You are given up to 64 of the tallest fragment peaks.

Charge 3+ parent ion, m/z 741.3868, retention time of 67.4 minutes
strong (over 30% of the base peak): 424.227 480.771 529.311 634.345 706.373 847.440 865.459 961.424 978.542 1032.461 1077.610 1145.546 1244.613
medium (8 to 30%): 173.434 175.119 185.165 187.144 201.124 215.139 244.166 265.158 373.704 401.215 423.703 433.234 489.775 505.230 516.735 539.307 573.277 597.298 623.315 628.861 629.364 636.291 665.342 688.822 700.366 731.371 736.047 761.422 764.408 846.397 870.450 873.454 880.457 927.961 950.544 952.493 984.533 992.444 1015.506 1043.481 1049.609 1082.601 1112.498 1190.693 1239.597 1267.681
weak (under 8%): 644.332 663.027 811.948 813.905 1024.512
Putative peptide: RFYPTVTIVIADDSDKPER
P(correct): 99%
Calculated monoisotopic mass: 2221.1379 Da
Precursor mass error: +0.3 ppm
Intensity explained: 64%
Bonds covered: 13 of 18
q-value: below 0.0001
Protein: Beta-1,4 N-acetylgalactosaminyltransferase 1 (B4galnt1, Q09200)
Protein's organism: Mus musculus
Neutral mass: 2221.139 Da
Order not shown by the fragments: R1-T5, P17-E18
Identified fragments:
- 175.119: y1+
- 187.144: TI-CO internal
- 201.124: TV internal
- 215.139: TI internal
- 265.158: y4++
- 373.704: b6-H2O++
- 401.215: y3+
- 423.703: y7++
- 424.227: b7-H2O++
- 433.234: b7++
- 480.771: b8-H2O++
- 489.775: b8++
- 516.735: y9++
- 529.311: y4+
- 539.307: b9++
- 573.277: y10++
- 644.332: y5+
- 665.342: b5+
- 731.371: y6+
- 764.408: b6+
- 846.397: y7+
- 865.459: b7+
- 950.544: a8+
- 961.424: y8+
- 978.542: b8+
- 1015.506: b18-H2O++
- 1024.512: b18++
- 1032.461: y9+
- 1049.609: a9+
- 1077.610: b9+
- 1145.546: y10+
- 1190.693: b10+
- 1244.613: y11+

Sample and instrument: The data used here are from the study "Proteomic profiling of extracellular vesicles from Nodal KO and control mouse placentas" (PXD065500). Source organism: Mus musculus. Sample conditions: material: placental extracellular vesicles; time: embryonic day 10.5; extract: size exclusion chromatography EVs, gel band. Peptides were produced with trypsin as the protease. What were the spectra measured on? Orbitrap Fusion.